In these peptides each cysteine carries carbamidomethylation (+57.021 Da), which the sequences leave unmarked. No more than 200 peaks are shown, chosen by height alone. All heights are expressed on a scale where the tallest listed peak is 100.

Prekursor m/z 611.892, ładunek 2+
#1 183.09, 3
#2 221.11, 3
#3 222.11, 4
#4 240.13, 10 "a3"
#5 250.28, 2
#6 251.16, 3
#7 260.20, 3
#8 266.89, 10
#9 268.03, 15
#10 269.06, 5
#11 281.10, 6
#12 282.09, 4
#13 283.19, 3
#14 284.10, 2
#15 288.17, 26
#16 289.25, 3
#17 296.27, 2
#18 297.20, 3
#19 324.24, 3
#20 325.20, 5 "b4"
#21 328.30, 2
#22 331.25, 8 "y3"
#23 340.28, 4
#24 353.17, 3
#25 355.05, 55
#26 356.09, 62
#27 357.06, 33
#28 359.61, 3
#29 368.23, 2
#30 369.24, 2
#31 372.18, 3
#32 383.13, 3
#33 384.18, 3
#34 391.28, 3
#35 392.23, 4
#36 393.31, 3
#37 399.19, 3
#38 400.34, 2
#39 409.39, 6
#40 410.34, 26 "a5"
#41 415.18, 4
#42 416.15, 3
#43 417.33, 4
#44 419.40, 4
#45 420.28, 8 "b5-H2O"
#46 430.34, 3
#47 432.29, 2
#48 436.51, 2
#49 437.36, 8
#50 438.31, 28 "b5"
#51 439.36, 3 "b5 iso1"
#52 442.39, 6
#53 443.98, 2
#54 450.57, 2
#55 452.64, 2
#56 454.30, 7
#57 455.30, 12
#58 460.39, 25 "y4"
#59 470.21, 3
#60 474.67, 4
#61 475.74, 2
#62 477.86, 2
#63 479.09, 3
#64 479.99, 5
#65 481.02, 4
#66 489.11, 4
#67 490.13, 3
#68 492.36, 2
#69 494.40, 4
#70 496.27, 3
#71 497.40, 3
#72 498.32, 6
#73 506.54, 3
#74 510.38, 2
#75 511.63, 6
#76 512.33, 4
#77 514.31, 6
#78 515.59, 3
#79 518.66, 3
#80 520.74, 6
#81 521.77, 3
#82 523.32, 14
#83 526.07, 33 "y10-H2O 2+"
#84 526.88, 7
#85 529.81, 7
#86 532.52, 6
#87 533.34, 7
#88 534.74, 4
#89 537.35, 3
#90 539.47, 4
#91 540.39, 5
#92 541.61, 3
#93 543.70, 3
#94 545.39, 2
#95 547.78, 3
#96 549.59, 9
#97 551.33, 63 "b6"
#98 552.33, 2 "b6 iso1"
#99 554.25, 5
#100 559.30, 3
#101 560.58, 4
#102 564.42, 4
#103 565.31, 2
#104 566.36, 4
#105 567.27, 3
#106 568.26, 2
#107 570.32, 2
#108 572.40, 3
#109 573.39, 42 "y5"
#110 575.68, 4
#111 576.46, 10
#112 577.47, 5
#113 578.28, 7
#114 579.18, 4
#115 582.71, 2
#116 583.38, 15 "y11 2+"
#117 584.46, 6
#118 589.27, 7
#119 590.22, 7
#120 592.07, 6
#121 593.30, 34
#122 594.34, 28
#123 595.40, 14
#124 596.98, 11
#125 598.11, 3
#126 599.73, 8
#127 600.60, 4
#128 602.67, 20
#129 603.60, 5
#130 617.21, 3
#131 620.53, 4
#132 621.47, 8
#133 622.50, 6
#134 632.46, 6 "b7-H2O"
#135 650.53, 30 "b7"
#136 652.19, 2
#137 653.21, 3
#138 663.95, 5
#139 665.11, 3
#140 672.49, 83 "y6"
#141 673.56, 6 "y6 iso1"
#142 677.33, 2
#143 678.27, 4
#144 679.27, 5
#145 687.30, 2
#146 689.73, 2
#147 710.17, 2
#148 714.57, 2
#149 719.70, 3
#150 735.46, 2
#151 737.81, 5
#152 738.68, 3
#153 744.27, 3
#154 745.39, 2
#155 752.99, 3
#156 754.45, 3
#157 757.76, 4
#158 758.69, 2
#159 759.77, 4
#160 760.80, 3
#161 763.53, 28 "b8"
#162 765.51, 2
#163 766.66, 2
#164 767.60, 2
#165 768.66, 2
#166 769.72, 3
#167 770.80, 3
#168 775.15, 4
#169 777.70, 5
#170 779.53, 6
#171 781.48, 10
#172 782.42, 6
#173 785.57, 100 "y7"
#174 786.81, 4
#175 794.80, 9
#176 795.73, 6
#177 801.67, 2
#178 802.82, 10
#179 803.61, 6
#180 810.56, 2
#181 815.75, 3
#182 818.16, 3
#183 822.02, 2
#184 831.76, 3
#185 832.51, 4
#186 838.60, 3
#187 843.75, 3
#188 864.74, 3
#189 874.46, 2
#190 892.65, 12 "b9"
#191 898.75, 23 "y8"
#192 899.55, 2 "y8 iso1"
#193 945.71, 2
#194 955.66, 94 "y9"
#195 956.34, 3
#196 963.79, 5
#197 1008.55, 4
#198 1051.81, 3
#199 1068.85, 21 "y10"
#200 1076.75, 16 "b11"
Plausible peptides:
#1 GPIGLLVIEALK: 99%
Formula: C58H103N13O15; Monoisotopic mass: 1221.7697 Da; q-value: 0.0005; From protein: (R,R)-butanediol dehydrogenase (bdhA, O34788); Residues: 178-189; Species: Bacillus subtilis; Specificity: one end was not made by the enzyme; Residues the ladder does not order: A10-L11

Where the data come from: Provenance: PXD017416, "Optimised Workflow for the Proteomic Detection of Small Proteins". Sample source (organism): Bacillus subtilis subsp. subtilis str. 168. Cleaved with trypsin. Tandem mass spectra were obtained by CID. The fragment scans are low resolution (about ±0.5 m/z).